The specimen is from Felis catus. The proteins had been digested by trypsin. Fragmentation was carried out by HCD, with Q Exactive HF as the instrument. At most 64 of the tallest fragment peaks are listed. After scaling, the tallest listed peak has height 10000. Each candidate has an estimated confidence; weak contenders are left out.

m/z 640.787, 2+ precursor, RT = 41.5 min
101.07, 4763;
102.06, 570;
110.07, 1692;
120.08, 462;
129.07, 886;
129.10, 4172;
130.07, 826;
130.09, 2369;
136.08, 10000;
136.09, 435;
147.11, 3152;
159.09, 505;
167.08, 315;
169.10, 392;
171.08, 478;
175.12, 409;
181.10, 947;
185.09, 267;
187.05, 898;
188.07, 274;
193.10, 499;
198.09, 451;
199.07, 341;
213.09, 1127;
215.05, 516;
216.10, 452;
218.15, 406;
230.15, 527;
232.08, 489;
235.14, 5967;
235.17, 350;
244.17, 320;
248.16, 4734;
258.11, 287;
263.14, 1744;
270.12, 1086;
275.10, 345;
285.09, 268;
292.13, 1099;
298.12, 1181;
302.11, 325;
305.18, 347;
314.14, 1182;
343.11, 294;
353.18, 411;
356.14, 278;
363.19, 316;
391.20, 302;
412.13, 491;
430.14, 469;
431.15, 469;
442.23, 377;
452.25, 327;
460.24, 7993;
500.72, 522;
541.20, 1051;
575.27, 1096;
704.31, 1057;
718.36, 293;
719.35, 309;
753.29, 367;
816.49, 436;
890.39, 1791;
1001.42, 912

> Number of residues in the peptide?
10 amino acid residues.

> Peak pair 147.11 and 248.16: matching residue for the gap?
They sit 101.05 apart, and that matches threonine (T) (residue mass 101.05).

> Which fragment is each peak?
101.07 is Q immonium, 102.06 is E immonium, 129.10 is y1-H2O, 130.09 is y1-NH3, 136.08 is Y immonium, 147.11 is y1, 159.09 is W immonium, 185.09 is internal DP-CO, 213.09 is internal DP, 230.15 is y2-H2O, 235.14 is a2, 248.16 is y2, 263.14 is b2, 292.13 is internal YQ, 314.14 is internal PDT, 363.19 is y3, 391.20 is b3, 442.23 is y4-H2O, 460.24 is y4, 500.72 is y8-H2O 2+, 575.27 is y5, 704.31 is y6, 890.39 is y7, 1001.42 is y8-NH3

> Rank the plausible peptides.
VYQWEDPDTK (0.90)

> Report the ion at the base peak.
The signal at m/z 136.08 is annotated Y immonium: the immonium ion of tyrosine.

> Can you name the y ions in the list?
y1, y2, y3, y4, y5, y6 and y7.

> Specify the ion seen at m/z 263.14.
m/z 263.14 corresponds to b2, i.e. the first 2 residues (VY), charge 1+.